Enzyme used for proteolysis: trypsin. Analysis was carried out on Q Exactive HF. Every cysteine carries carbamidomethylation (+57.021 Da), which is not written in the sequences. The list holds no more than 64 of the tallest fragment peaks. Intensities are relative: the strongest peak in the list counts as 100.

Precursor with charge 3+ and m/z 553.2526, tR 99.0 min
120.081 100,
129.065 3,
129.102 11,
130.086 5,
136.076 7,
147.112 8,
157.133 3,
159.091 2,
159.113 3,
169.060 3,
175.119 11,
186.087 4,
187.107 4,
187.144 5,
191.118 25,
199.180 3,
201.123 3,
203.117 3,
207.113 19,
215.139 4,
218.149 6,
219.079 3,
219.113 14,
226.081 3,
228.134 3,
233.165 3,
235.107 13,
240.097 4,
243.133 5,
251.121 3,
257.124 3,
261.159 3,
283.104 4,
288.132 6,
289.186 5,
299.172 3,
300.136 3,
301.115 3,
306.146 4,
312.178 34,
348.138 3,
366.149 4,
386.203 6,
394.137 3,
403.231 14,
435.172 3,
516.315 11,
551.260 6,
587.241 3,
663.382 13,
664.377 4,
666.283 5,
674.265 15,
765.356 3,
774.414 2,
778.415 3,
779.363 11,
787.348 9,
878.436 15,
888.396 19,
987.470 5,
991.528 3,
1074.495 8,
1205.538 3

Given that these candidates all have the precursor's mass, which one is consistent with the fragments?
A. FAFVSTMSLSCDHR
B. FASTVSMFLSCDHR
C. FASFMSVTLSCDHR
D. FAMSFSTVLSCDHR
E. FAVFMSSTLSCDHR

Candidate C: FASFMSVTLSCDHR. Ion matches (b and y): 6 for A, 7 for B, 11 for C, 8 for D and 7 for E.

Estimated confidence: very strong, 99%
Annotated peaks:
120.081,imm(F)
159.113,internal SV-CO
175.119,y1
187.107,internal SV
187.144,internal TL-CO
191.118,a2
201.123,internal VT
207.113,internal SF-CO
215.139,internal TL
219.079,internal MS
219.113,b2
235.107,internal SF
288.132,b3-H2O
306.146,b3
312.178,y2
348.138,internal SFM-H2O
366.149,internal SFM
587.241,y4
674.265,y5
787.348,y6
888.396,y7
987.470,y8
1074.495,y9
1205.538,y10